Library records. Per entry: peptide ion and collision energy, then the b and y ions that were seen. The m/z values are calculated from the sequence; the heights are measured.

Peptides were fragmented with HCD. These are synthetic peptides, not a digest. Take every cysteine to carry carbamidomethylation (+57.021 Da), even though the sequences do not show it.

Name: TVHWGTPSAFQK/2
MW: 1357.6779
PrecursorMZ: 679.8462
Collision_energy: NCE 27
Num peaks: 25
147.113 6 y1
201.123 2 b2
275.171 5 y2
338.182 50 b3
339.184 5 y6(2+)
422.240 4 y3
469.230 1 b9(2+)
493.277 1 y4
511.259 1 y9(2+)
524.262 11 b4
542.764 2 b10(2+)
579.788 100 y10(2+)
581.283 4 b5
606.793 1 b11(2+)
629.322 3 y11(2+)
677.362 16 y6
682.331 7 b6
778.409 5 y7
835.431 37 y8
866.416 1 b8
937.453 4 b9
1021.510 36 y9
1084.521 4 b10
1158.569 5 y10
1212.580 3 b11

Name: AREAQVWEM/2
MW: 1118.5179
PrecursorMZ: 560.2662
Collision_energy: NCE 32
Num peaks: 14
150.058 34 y1
228.146 2 b2
278.646 5 b5(2+)
279.101 4 y2
328.180 1 b6(2+)
357.188 2 b3
421.219 9 b7(2+)
428.225 6 b4
465.180 3 y3
485.741 8 b8(2+)
556.284 43 b5
655.352 100 b6
841.432 66 b7
970.474 35 b8

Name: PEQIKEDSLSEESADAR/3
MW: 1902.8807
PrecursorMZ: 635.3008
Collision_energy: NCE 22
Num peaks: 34
175.119 6 y1
227.103 27 b2
246.156 89 y2
260.130 6 y5(2+)
324.651 4 y6(2+)
355.161 23 b3
361.183 16 y3
389.172 9 y7(2+)
420.709 17 b7(2+)
432.220 27 y4
432.688 37 y8(2+)
464.225 11 b8(2+)
468.245 32 b4
489.230 6 y9(2+)
519.252 100 y5
520.767 33 b9(2+)
564.283 43 b10(2+)
628.804 49 b11(2+)
648.295 82 y6
693.325 56 b12(2+)
718.829 11 y13(2+)
736.841 14 b13(2+)
772.360 7 b14(2+)
775.371 19 y14(2+)
777.337 44 y7
829.873 64 b15(2+)
839.400 38 y15(2+)
840.410 19 b7
864.369 77 y8
903.921 13 y16(2+)
927.442 10 b8
977.453 6 y9
1040.526 22 b9
1127.558 11 b10

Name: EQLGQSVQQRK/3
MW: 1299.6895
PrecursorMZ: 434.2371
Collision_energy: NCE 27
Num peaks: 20
147.113 1 y1
216.140 1 y3(2+)
258.108 4 b2
280.169 2 y4(2+)
303.214 1 y2
329.703 2 y5(2+)
371.193 1 b3
373.219 17 y6(2+)
431.272 3 y3
437.249 8 y7(2+)
465.759 100 y8(2+)
522.301 66 y9(2+)
556.273 1 b5
559.331 11 y4
586.331 2 y10(2+)
643.305 1 b6
658.399 4 y5
745.432 9 y6
873.490 1 y7
930.512 1 y8

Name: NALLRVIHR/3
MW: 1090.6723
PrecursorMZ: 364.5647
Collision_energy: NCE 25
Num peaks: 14
156.593 1 y2(2+)
175.119 23 y1
186.087 9 b2
213.135 1 y3(2+)
262.669 1 y4(2+)
299.171 2 b3
312.178 13 y2
340.719 11 y5(2+)
397.261 94 y6(2+)
425.262 5 y3
453.803 100 y7(2+)
489.322 47 y8(2+)
524.330 4 y4
667.425 1 b6